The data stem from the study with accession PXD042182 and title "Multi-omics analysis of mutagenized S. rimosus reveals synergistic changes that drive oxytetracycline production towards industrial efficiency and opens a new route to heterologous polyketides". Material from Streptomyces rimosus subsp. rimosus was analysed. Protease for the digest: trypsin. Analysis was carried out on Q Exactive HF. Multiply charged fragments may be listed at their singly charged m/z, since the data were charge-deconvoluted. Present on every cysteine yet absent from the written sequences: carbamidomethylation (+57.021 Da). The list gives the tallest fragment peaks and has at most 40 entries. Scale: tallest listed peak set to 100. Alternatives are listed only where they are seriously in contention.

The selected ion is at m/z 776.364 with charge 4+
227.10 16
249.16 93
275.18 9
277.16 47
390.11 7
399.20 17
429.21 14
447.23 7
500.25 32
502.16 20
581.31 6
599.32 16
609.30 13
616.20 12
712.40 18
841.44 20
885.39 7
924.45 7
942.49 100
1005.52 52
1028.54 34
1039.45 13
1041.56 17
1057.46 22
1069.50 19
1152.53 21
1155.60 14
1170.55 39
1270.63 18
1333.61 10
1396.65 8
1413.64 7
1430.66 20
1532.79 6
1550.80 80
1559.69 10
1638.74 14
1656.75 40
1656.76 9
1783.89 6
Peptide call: LYLDVGSHPEYATPECDNVTELVTHDK - firm
Modified residues: only the fixed ones; Chemical formula: C135H204N34O48S; Theoretical neutral mass: 3101.4288 Da; Matched intensity: 59%; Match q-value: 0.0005; Source protein: Pup--protein ligase (pafA, A0ABY3Z9S6); Protein positions: 54-80; Organism: Streptomyces rimosus; Observed mass: 3101.427 Da; Residues whose order the peaks leave open: L1-Y2, L3-T13, H25-K27
Fragment assignments:
m/z 227.10: int PE
m/z 249.16: a2
m/z 277.16: b2
m/z 390.11: int CDN
m/z 399.20: y3
m/z 500.25: y4
m/z 502.16: int PECD
m/z 581.31: y5-H2O
m/z 599.32: y5
m/z 616.20: int PECDN
m/z 712.40: y6
m/z 841.44: y7
m/z 942.49: y8
m/z 1041.56: y9
m/z 1155.60: y10
m/z 1270.63: y11
m/z 1413.64: y25++
m/z 1430.66: y12
m/z 1559.69: y13
m/z 1638.74: y14-H2O
m/z 1656.75: y14